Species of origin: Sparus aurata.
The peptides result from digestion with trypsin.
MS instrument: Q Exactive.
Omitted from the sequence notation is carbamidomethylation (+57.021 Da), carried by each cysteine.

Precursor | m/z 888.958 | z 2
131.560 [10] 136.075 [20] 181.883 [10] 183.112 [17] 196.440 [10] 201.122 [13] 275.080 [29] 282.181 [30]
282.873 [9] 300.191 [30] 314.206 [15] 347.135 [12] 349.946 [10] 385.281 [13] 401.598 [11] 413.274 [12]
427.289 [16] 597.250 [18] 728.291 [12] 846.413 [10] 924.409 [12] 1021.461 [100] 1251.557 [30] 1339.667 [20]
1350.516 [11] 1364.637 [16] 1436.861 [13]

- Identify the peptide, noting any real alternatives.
  VTVLITEPPVMYGDDK - almost certain, 99%

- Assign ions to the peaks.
  136.075 immonium Y, 183.112 b2-H2O, 201.122 b2, 282.181 b3-H2O, 300.191 b3, 314.206 int TVL, 385.281 a4, 413.274 b4, 427.289 int TVLI, 597.250 y5, 728.291 y6, 924.409 y8, 1021.461 y9, 1251.557 y11, 1364.637 y12

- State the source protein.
  Kallikrein-15-like (LOC115589334, A0A671VXU5), residues 87 to 102.

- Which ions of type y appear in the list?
  y5, y6, y8, y9, y11 and y12.

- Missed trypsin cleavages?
  No.